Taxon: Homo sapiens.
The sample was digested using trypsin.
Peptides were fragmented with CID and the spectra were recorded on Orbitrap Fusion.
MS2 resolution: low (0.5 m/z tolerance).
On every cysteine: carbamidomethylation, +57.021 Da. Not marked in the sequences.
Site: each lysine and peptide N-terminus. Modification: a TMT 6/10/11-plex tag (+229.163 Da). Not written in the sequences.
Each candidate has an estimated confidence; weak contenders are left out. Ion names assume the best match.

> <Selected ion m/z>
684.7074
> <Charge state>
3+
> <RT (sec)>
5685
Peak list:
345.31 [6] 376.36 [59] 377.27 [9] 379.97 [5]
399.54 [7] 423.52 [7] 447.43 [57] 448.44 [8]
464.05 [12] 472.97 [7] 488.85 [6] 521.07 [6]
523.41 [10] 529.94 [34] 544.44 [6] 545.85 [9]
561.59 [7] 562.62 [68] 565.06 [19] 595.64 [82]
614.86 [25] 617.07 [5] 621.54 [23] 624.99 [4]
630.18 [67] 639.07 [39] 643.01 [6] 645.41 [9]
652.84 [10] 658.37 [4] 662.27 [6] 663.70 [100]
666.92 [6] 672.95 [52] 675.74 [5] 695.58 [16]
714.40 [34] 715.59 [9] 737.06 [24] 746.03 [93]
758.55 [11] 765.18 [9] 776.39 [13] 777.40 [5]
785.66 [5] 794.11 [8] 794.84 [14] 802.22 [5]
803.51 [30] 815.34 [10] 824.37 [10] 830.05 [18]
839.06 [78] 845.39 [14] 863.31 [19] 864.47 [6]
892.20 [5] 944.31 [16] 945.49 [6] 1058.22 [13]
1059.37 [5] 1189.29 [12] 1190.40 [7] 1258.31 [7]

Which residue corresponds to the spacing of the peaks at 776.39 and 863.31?
A difference of 86.92 is observed; it matches serine (S), residue mass 87.03.

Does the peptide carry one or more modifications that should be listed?
No, there is none to report.

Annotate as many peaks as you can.
376.36 [y1 +K], 447.43 [y2 +A], 776.39 [y5 +LTD], 863.31 [y6 +S], 714.40 [b5], 815.34 [b6 +T], 944.31 [b7 +E], 472.97 [b7 2+], 529.94 [b8 2+ +N], 595.64 [b9 2+ +M], 639.07 [b10 2+ +S], 695.58 [b11 2+ +L], 746.03 [b12 2+ +T], 803.51 [b13 2+ +D], 839.06 [b14 2+ +A], 544.44 [y3-H2O], 645.41 [y4-H2O], 758.55 [y5-H2O], 845.39 [y6-H2O], 488.85 [y7-H2O 2+], 545.85 [y8-H2O 2+], 737.06 [b12-H2O 2+], 830.05 [b14-H2O 2+], 377.27 [y1 isotope], 448.44 [y2 isotope], 715.59 [b5 isotope], 777.40 [y5 isotope], 864.47 [y6 isotope], 945.49 [b7 isotope]

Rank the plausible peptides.
1) INGTVTENMSLTDAK	0.99